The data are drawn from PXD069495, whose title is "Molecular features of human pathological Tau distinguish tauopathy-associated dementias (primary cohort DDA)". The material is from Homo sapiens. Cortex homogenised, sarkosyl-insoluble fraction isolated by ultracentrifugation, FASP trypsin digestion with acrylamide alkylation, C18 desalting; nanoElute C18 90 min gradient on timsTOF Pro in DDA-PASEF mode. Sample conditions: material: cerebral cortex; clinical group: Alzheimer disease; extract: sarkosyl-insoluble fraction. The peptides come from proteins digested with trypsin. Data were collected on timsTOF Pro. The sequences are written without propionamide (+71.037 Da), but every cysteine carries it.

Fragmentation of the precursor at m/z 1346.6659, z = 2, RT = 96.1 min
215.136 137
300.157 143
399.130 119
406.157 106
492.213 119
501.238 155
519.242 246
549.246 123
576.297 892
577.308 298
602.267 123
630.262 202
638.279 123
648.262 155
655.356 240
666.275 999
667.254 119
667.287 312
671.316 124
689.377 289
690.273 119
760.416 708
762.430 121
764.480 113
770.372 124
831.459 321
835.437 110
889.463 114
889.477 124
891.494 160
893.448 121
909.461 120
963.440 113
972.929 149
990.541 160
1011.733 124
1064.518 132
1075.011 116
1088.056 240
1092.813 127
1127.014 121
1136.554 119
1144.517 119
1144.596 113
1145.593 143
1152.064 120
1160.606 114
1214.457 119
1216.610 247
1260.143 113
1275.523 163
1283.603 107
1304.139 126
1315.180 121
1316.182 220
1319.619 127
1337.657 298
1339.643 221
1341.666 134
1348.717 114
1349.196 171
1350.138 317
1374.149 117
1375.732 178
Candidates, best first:
- SSSGSLM[Oxidation]PSLENLDLSQVAAISNDLK (very likely, 90%)
Modified residues: oxidation on M7; Theoretical neutral mass: 2691.3273 Da; Error: -3.7 ppm; Bonds covered: 9 of 25; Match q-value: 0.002; Species: Homo sapiens; Precursor neutral mass: 2691.317 Da; Termini: one end was not made by the enzyme; Residues whose order the peaks leave open: S1-S5, P8-L10, E11-L13, D14-V18, S22-K26
Peaks accounted for:
- b(5), 406.16
- b(6)-H2O, 501.24
- b(6), 519.24
- y(5), 576.30
- a(7), 638.28
- b(7)-H2O, 648.26
- b(7), 666.28
- y(6), 689.38
- y(7), 760.42
- y(8), 831.46
- b(10), 963.44
- b(13), 1319.62
- parent-H2O²⁺, 1337.66